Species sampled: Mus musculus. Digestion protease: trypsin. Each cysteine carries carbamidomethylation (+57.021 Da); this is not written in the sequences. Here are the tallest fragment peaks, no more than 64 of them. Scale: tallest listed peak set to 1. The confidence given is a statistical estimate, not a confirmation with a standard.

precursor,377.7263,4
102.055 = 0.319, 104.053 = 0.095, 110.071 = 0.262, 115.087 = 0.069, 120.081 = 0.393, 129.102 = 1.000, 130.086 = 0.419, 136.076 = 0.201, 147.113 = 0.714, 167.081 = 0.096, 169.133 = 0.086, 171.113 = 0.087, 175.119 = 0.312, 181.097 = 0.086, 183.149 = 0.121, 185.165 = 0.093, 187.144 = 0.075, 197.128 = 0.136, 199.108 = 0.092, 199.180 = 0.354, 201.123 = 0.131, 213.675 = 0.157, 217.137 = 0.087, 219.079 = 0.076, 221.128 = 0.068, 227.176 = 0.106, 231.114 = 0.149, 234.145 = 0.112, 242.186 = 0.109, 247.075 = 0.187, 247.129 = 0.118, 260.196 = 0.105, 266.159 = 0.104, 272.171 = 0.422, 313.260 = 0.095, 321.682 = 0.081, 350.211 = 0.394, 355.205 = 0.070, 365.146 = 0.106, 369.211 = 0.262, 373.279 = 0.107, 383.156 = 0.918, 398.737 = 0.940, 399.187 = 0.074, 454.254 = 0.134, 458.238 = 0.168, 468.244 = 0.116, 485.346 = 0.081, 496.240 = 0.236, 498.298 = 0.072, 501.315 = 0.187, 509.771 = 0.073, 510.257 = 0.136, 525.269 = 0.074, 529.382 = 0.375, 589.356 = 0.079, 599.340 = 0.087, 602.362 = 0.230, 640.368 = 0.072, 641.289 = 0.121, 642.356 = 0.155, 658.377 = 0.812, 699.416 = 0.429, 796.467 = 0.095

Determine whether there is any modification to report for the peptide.
None.

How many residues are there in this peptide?
Peptide length = 13 residues.

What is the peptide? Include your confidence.
- IKLVEEPPTTKPR (prob. 99%)

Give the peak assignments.
102.055 immonium E; 169.133 b3-18^2+; 175.119 y1; 242.186 b2; 266.159 y7^3+; 272.171 y2; 350.211 y6^2+; 398.737 y7^2+; 454.254 y8-18^2+; 501.315 y4; 602.362 y5; 699.416 y6; 796.467 y7

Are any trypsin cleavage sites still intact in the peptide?
Cleavage did not occur after K2; the total is 1.

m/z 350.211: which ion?
m/z 350.211 corresponds to y6^2+, i.e. the last 6 residues (PTTKPR), charge 2+.

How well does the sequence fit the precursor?
Calculated m/z: 377.7265; error: -0.6 ppm.